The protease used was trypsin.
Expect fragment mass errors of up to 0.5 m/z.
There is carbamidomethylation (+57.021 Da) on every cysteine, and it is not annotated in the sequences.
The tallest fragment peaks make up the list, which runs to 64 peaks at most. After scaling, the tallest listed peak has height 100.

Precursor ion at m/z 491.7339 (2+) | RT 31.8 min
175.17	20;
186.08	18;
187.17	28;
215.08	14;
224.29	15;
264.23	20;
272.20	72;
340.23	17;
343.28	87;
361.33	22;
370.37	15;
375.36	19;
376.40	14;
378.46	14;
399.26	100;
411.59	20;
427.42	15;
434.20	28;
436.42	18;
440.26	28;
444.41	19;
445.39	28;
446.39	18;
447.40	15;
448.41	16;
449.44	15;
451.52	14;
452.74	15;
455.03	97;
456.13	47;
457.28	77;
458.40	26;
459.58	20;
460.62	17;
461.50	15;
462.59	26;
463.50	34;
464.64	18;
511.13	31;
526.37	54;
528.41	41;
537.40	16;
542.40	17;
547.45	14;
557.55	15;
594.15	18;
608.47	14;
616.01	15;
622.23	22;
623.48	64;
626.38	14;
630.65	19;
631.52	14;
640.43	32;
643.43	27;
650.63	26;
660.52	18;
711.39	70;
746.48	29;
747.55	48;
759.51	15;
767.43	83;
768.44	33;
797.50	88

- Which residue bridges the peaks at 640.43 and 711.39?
  Observed 70.96, residue mass 71.04, matched to alanine (A).

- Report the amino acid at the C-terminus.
  Residue: arginine (R).

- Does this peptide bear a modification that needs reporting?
  Yes. Reportable: cyclisation to pyroglutamate on the N-terminus.

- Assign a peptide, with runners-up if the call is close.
  (pyro)-QDLDANAPR [almost certain]

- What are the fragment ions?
  m/z 175.17: y1+
m/z 272.20: y2+
m/z 343.28: y3+
m/z 457.28: y4+
m/z 528.41: y5+
m/z 643.43: y6+
m/z 436.42: y8++
m/z 340.23: b3+
m/z 526.37: b5+
m/z 640.43: b6+
m/z 711.39: b7+
m/z 458.40: y4+ M+1

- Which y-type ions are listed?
  y1, y2, y3, y4, y5, y6 and y8.